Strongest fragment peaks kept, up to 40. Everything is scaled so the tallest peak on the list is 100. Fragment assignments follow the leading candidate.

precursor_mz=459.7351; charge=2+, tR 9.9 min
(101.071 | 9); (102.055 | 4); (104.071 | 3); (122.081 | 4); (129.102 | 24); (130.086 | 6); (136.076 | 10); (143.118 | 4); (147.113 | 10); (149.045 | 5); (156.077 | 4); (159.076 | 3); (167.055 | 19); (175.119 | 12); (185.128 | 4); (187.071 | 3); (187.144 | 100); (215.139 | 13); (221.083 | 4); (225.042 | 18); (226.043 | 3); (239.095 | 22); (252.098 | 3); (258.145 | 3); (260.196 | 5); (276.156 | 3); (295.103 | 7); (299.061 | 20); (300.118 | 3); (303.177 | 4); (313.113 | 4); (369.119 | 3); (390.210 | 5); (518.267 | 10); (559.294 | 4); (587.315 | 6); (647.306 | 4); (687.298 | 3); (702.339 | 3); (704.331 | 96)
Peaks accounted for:
175.119	y1+
303.177	y3+
390.210	y4+
518.267	y5+
647.306	y6+
704.331	y7+
215.139	b2+
687.298	y7-NH3+
187.144	a2+
159.076	int. GE-CO
187.071	int. GE
101.071	Imm-Q
102.055	Imm-E
Best hit: TIGEQSGAR
ID confidence: almost certain, 99%
Close rivals: nothing close
Molecular formula: C36H63N13O15
Calculated mass: 917.4567 Da
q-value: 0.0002
Observed mass: 917.456 Da
Order taken from the database: T1-I2, G7-A8

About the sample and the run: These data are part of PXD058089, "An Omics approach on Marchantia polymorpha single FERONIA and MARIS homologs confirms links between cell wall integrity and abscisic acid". Species: Marchantia polymorpha. Peptides were generated by digestion with trypsin. Instrument: Q Exactive Plus (fragmentation by HCD).